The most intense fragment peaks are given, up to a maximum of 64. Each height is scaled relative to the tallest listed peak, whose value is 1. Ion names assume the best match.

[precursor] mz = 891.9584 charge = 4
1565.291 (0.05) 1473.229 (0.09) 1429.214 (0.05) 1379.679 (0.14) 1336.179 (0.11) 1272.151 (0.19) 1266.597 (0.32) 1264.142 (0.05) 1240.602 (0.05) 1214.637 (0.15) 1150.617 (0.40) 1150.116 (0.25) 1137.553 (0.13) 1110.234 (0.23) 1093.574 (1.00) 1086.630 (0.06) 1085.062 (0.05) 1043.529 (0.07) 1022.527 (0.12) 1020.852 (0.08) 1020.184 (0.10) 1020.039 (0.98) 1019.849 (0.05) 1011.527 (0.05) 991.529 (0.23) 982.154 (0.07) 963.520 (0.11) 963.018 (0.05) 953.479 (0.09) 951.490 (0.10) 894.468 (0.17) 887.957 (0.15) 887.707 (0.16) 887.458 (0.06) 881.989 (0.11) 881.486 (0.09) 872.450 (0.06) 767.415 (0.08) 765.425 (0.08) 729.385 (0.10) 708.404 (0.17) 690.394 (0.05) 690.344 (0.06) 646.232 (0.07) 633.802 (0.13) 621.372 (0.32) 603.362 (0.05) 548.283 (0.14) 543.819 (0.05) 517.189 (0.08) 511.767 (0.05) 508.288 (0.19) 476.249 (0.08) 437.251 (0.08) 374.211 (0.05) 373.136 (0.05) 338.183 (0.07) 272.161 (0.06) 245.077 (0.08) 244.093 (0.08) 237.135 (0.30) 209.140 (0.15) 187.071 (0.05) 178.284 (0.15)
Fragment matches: 187.071: int(GE), 209.140: a2, 237.135: b2, 244.093: int(GEG), 245.077: int(DE), 272.161: int(TVA), 338.183: b3, 373.136: int(EGAD), 374.211: b8-H2O(2+), 437.251: b4, 476.249: b10(2+), 508.288: b5, 511.767: b11(2+), 543.819: y9(2+), 548.283: y4, 603.362: b6-H2O, 621.372: b6, 633.802: b13(2+), 690.344: b14(2+), 690.394: b7-H2O, 708.404: b7, 729.385: y18(3+), 765.425: b8, 881.486: y14(2+), 881.989: y14(2+) iso1, 887.458: parent-H2O(4+), 887.707: parent-NH3(4+), 887.957: parent-NH3(4+) iso1, 894.468: b9, 951.490: b10, 963.018: y15(2+), 963.520: y15(2+) iso1, 982.154: y26(3+), 991.529: y16(2+), 1011.527: y17-NH3(2+), 1019.849: y27(3+), 1020.039: y17(2+), 1020.184: y27(3+) iso1, 1022.527: b11, 1043.529: y28(3+), 1085.062: y18-NH3(2+), 1086.630: y9, 1093.574: y18(2+), 1110.234: y30(3+), 1137.553: b12, 1150.116: y19(2+), 1150.617: y19(2+) iso1, 1214.637: y20(2+), 1266.597: b13, 1272.151: y21(2+), 1336.179: y23(2+), 1379.679: b14, 1429.214: y25(2+)
Likeliest peptide: HVTVALSGEGADELFGGYNIYREPLSLKPFER
Reliability: 99%
Not ruled out: none close
Modified residues: none | Molecular formula: C162H246N42O49 | Calculated monoisotopic mass: 3563.8049 Da | Explained intensity: 91% | From protein: Asparagine synthetase [glutamine-hydrolyzing] 1 (asnB, P54420) | Location: 355-386 | Taxon: Bacillus subtilis | Observed mass: 3563.804 Da | Residues the ladder does not order: H1-V2, N19-E23, P24-K28, P29-R32

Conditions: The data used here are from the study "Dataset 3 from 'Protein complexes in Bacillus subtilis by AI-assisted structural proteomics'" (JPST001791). Taxon: Bacillus subtilis subsp. subtilis str. 168. Digestion enzyme: trypsin. The mass spectrometer was Orbitrap Fusion Lumos.